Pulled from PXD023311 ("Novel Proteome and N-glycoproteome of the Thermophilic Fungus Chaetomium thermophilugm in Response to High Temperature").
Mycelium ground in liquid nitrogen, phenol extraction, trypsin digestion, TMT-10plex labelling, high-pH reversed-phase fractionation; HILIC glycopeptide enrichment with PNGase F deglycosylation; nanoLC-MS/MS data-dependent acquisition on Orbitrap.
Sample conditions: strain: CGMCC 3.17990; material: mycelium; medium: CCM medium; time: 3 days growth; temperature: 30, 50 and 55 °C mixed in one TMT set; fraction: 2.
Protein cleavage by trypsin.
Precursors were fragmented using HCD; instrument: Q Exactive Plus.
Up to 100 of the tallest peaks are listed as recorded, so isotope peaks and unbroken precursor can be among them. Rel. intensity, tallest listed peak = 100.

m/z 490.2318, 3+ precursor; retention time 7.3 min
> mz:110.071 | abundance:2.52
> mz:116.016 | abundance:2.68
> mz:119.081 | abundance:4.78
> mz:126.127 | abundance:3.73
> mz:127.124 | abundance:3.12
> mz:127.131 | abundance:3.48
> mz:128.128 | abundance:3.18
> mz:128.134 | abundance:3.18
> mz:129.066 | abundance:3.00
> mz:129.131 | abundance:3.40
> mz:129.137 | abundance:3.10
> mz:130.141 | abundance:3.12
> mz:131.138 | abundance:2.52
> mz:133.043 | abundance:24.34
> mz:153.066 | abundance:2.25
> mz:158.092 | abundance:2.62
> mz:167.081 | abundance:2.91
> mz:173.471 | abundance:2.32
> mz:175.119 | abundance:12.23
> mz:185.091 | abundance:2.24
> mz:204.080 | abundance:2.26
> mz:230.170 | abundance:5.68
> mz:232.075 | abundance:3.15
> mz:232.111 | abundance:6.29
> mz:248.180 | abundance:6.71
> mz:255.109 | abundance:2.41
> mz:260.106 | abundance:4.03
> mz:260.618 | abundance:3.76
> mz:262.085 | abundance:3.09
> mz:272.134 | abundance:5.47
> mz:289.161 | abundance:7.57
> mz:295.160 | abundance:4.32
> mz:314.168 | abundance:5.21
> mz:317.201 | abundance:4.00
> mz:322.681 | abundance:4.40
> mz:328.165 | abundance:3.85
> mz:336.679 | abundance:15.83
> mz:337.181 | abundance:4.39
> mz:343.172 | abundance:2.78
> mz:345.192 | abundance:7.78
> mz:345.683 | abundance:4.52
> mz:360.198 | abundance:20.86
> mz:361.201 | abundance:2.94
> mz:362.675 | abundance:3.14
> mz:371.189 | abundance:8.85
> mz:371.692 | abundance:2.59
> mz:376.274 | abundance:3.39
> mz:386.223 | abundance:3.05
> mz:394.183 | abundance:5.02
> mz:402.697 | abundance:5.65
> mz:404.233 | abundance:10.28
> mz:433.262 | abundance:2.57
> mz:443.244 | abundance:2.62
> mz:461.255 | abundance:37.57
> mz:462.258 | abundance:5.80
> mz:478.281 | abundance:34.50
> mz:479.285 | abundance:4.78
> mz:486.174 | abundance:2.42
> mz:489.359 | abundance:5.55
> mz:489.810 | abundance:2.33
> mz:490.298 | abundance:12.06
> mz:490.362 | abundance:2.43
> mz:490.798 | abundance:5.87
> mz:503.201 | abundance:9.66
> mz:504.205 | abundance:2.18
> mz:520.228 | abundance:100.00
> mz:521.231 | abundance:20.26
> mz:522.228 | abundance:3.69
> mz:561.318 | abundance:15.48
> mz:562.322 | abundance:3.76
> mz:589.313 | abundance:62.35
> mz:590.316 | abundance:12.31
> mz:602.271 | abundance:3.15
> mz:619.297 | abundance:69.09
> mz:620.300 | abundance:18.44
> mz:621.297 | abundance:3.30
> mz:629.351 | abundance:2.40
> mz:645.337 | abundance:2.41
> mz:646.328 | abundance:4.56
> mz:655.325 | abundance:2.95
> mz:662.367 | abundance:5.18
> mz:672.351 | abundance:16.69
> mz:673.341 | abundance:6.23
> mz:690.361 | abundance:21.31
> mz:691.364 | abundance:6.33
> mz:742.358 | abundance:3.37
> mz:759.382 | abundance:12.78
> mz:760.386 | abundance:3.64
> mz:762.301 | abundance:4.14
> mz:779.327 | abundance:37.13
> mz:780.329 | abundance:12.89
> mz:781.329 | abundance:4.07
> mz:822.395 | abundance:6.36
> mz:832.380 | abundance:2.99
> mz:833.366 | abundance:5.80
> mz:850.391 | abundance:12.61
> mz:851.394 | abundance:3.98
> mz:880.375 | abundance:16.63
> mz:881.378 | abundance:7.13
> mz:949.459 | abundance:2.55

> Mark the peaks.
175.119 -> y1+; 289.161 -> y2+; 360.198 -> y3+; 520.228 -> y4+; 260.618 -> y4++; 619.297 -> y5+; 779.327 -> y6+; 880.375 -> y7+; 317.201 -> b1+; 404.233 -> b2+; 461.255 -> b3+; 589.313 -> b4+; 690.361 -> b5+; 850.391 -> b6+; 949.459 -> b7+; 158.092 -> y1-NH3+; 272.134 -> y2-NH3+; 343.172 -> y3-NH3+; 503.201 -> y4-NH3+; 602.271 -> y5-NH3+; 762.301 -> y6-NH3+; 386.223 -> b2-H2O+; 443.244 -> b3-H2O+; 672.351 -> b5-H2O+; 832.380 -> b6-H2O+; 833.366 -> b6-NH3+; 433.262 -> a3+; 561.318 -> a4+; 662.367 -> a5+; 822.395 -> a6+; 204.080 -> int(C[+57.0215]A-CO); 232.075 -> int(C[+57.0215]A); 232.111 -> int(C[+57.0215]V-CO); 260.106 -> int(C[+57.0215]V); 262.085 -> int(TC[+57.0215]); 133.043 -> immonium C(cam); 230.170 -> cleaved tag; 126.127 -> reporter ion; 127.124 -> reporter ion; 127.131 -> reporter ion; 128.128 -> reporter ion; 128.134 -> reporter ion; 129.131 -> reporter ion; 129.137 -> reporter ion; 130.141 -> reporter ion; 131.138 -> reporter ion; 361.201 -> y3+ iso1; 462.258 -> b3+ iso1; 504.205 -> y4-NH3+ iso1; 521.231 -> y4+ iso1; 562.322 -> a4+ iso1; 590.316 -> b4+ iso1; 620.300 -> y5+ iso1; 691.364 -> b5+ iso1; 780.329 -> y6+ iso1; 781.329 -> y6+ iso2; 851.394 -> b6+ iso1; 881.378 -> y7+ iso1

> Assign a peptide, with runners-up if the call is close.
{"[+229.1629]-SSGQTC[+57.0215]VC[+57.0215]ANR": 0.99}